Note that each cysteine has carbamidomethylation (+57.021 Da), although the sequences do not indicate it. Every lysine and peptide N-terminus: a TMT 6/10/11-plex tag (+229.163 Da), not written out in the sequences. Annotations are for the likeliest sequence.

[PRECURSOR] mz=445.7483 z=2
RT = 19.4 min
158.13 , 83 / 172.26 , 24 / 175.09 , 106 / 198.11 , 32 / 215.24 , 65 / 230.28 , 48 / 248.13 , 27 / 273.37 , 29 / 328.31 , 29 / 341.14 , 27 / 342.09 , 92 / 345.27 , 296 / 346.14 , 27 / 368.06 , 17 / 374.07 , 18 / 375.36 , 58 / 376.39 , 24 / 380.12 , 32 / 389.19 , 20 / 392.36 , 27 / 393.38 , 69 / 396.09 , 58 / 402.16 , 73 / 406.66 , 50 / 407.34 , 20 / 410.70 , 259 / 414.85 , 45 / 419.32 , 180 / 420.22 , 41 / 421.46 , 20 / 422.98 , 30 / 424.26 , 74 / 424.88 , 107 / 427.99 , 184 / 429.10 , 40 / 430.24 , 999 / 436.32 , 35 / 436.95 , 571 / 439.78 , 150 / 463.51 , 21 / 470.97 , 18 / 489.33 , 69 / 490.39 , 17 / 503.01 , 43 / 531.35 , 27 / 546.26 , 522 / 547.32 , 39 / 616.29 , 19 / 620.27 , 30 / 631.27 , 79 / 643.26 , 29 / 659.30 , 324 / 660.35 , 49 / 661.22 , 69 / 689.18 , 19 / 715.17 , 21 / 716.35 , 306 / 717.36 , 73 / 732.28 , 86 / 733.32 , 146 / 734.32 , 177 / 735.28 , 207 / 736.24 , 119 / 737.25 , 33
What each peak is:
y1-NH3 158.13
y1 175.09
y3 or b1 345.27
p-H2O++ 436.95
y6 546.26
y6 iso1 547.32
b5 659.30
b5 iso1 660.35
b6 716.35
b6 iso1 717.36
Best hit: DGSGLGR
Est. probability: 0.98
Not ruled out: none close
PTMs: only the fixed ones
Elemental formula: C33[13C]4H64N11[15N]O13
Calculated mass: 889.4820 Da
Precursor mass error: +0.0 ppm
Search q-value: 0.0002
Species: Mus musculus
Precursor neutral mass: 889.482 Da
Order not fixed by the main ion series: G2-L5

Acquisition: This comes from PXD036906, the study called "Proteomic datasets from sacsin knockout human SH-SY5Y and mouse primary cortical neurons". The sample material stems from Mus musculus. The digestion used trypsin. Fragmentation = CID. Fragments were measured at unit resolution, so match them within 0.5 m/z.